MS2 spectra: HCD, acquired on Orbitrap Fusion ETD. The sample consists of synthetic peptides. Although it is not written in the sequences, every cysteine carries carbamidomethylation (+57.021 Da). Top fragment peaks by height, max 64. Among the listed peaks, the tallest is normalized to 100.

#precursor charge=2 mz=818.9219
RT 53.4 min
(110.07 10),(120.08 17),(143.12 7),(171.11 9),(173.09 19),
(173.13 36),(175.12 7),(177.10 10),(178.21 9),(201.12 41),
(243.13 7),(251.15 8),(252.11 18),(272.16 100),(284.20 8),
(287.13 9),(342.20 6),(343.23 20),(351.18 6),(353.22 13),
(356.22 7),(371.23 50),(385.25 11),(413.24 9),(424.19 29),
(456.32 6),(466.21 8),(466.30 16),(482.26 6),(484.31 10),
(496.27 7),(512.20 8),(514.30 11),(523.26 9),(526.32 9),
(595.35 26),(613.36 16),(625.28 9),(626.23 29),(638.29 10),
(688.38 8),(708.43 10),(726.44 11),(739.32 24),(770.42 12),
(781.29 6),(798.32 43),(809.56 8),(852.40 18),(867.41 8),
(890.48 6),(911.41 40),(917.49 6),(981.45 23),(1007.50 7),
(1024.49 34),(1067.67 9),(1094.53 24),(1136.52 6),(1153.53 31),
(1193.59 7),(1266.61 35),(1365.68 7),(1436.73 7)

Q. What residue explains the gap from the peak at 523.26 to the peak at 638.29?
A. Between the peaks lies a gap of 115.03, matching aspartate (D), for which the residue mass is 115.03.

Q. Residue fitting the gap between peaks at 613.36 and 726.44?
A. Here the gap is 113.08, a match for leucine or isoleucine (L/I) with its residue mass of 113.08.

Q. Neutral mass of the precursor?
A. Take the m/z, subtract 1.00728, multiply what remains by 2, and you get 1635.829 Da.

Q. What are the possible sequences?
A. SIAVLELICDVHNPG (99%)

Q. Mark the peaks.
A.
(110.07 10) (immonium H),(120.08 17) (?),(143.12 7) (int. AV-CO),(171.11 9) (int. AV),(173.09 19) (y2),
(173.13 36) (a2),(175.12 7) (?),(177.10 10) (?),(178.21 9) (?),(201.12 41) (b2),
(243.13 7) (int. LE),(251.15 8) (?),(252.11 18) (int. HN),(272.16 100) (b3),(284.20 8) (int. IAV),
(287.13 9) (y3),(342.20 6) (int. VLE),(343.23 20) (a4),(351.18 6) (int. VHN),(353.22 13) (b4-H2O),
(356.22 7) (int. LEL),(371.23 50) (b4),(385.25 11) (?),(413.24 9) (int. AVLE),(424.19 29) (y4),
(456.32 6) (a5),(466.21 8) (int. DVHN),(466.30 16) (b5-H2O),(482.26 6) (?),(484.31 10) (b5),
(496.27 7) (?),(512.20 8) (int. CDVH),(514.30 11) (?),(523.26 9) (y5),(526.32 9) (?),
(595.35 26) (b6-H2O),(613.36 16) (b6),(625.28 9) (?),(626.23 29) (?),(638.29 10) (y6),
(688.38 8) (?),(708.43 10) (b7-H2O),(726.44 11) (b7),(739.32 24) (?),(770.42 12) (?),
(781.29 6) (y7-NH3),(798.32 43) (y7),(809.56 8) (?),(852.40 18) (?),(867.41 8) (?),
(890.48 6) (?),(911.41 40) (y8),(917.49 6) (?),(981.45 23) (?),(1007.50 7) (?),
(1024.49 34) (y9),(1067.67 9) (?),(1094.53 24) (?),(1136.52 6) (?),(1153.53 31) (y10),
(1193.59 7) (?),(1266.61 35) (y11),(1365.68 7) (y12),(1436.73 7) (y13)

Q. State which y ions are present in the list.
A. y2, y3, y4, y5, y6, y7, y8, y9, y10, y11, y12 and y13.